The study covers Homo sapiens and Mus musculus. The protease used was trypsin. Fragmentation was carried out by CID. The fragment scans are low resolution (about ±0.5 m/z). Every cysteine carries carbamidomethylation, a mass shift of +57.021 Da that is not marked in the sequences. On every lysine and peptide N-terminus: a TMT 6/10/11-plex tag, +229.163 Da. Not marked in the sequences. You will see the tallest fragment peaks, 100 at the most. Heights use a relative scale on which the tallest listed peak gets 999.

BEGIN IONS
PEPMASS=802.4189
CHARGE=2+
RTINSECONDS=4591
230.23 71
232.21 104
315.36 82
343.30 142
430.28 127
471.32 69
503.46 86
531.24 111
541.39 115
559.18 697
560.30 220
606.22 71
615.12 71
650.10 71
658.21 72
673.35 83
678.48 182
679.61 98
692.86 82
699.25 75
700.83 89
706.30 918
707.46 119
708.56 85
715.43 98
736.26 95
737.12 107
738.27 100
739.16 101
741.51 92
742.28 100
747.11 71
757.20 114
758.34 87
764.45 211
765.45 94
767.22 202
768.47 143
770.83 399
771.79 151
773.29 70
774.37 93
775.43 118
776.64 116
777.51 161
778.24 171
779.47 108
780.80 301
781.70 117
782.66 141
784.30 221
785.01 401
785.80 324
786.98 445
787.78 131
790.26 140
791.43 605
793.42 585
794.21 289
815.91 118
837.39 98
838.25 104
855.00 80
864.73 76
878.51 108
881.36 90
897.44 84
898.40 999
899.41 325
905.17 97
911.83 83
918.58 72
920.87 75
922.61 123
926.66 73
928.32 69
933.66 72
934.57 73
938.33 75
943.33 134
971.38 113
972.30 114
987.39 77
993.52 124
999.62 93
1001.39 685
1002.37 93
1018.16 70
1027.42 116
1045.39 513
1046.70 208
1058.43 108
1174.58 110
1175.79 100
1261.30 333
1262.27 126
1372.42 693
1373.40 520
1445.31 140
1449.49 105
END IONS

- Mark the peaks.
  y2 232.21; y9 898.40; y10 1045.39; y11 1174.58; y12 1261.30; b1 343.30; b2 430.28; b3 559.18; b4 706.30; b7 971.38; b8 1058.43; b11 1372.42; y6-H2O 615.12; y8-NH3 784.30; y10-H2O 1027.42; a3 531.24; a5 775.43; prec-H2O++ 793.42; b3 iso1 560.30; b4 iso1 707.46; y9 iso1 899.41; y12 iso1 1262.27; b11 iso1 1373.40

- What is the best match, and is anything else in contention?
  LSEFPPASQADGR
P(correct): 0.98

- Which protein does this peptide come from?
  Isoform 2 of Sodium/potassium/calcium exchanger 2 (Slc24a2, Q8BUN9-2, Mus musculus), residues 312 to 324; the same sequence is also encoded elsewhere (other genes: 2).

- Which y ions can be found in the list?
  y2, y9, y10, y11 and y12.

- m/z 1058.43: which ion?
  For m/z 1058.43, the assignment is b8: the first 8 residues (LSEFPPAS), charge 1+.

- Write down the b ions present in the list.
  b1, b2, b3, b4, b7, b8 and b11.